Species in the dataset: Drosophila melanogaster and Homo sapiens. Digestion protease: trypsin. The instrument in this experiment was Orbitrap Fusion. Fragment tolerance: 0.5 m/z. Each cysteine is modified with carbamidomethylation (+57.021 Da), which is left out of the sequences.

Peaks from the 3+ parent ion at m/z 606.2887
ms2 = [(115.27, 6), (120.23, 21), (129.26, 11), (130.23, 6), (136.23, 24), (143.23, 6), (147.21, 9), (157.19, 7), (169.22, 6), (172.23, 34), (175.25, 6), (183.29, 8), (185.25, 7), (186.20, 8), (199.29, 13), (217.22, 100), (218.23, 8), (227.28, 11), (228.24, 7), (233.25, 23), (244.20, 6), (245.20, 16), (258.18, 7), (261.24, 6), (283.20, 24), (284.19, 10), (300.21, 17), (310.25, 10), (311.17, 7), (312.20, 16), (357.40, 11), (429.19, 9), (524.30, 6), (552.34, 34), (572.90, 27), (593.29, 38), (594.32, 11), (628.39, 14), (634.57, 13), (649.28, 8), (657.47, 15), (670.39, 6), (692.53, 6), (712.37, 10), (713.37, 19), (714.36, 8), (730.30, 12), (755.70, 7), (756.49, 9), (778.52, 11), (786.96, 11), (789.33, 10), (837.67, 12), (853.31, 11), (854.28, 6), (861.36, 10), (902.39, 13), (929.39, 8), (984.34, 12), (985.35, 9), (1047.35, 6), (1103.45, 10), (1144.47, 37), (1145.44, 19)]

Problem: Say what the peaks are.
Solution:
m/z 147.21: y1
m/z 310.25: y2
m/z 593.29: y4
m/z 730.30: y5
m/z 861.36: y6
m/z 1047.35: y8
m/z 524.30: y8²⁺
m/z 1144.47: y9
m/z 572.90: y9²⁺
m/z 786.96: y13²⁺
m/z 245.20: b2
m/z 429.19: b8²⁺
m/z 712.37: y5-H2O
m/z 713.37: y5-NH3
m/z 628.39: y10-H2O²⁺
m/z 692.53: y11-H2O²⁺
m/z 217.22: a2
m/z 136.23: Y immonium
m/z 594.32: y4 iso1
m/z 714.36: y5-NH3 iso1
m/z 1145.44: y9 iso1

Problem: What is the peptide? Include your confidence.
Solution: MINGQEPSVMHPWYK (prob. 99%)

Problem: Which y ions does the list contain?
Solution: y1, y2, y4, y5, y6, y8, y9 and y13.

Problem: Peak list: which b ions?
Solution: b2 and b8.

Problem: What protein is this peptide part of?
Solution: DNA topoisomerase 2 (Top2, P15348, Drosophila melanogaster), residues 859 to 873.